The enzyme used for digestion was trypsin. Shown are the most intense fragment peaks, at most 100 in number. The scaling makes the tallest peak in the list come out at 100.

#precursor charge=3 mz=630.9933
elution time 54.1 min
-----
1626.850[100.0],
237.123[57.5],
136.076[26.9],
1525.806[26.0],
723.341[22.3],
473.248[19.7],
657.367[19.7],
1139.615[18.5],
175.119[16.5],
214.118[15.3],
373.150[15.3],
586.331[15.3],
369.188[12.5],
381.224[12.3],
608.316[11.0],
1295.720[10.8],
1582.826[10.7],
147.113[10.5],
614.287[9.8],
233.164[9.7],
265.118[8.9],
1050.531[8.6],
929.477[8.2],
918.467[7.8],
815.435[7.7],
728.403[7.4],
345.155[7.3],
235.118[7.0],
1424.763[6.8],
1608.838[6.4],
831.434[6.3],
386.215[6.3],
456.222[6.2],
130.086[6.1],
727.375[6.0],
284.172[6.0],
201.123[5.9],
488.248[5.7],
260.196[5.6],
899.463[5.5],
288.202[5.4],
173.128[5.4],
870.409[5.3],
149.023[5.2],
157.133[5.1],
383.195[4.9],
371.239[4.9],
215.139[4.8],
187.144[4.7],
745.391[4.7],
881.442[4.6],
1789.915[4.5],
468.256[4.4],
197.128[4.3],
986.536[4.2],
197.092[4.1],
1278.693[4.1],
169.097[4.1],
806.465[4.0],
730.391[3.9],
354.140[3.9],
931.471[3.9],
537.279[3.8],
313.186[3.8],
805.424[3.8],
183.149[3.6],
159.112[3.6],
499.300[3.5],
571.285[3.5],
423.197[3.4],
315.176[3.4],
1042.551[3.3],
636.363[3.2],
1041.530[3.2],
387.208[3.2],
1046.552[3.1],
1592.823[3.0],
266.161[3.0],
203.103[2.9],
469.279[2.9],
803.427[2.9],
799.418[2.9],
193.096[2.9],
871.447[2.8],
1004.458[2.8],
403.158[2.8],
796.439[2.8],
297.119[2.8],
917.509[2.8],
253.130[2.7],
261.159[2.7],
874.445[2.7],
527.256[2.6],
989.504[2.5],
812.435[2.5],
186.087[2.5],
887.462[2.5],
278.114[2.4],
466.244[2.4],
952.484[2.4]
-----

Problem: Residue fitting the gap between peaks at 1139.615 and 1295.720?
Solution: The separation is 156.105, consistent with arginine (R) at residue mass 156.101.

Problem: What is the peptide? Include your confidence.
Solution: TYTTERPINSAAISPNR
Conf.: confident, 99%

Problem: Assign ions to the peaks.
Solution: 136.08 [imm Y] | 173.13 [int(IS-CO)] | 175.12 [y1] | 201.12 [int(IS)] | 203.10 [int(TT)] | 265.12 [b2] | 369.19 [y3-NH3] | 386.22 [y3] | 456.22 [y4-NH3] | 473.25 [y4] | 488.25 [int(TTER)] | 586.33 [y5] | 657.37 [y6] | 728.40 [y7] | 805.42 [y15-NH3²⁺] | 815.44 [y8] | 929.48 [y9] | 1042.55 [y10] | 1139.62 [y11] | 1278.69 [y12-NH3] | 1295.72 [y12] | 1424.76 [y13] | 1525.81 [y14] | 1608.84 [y15-H2O] | 1626.85 [y15] | 1789.92 [y16]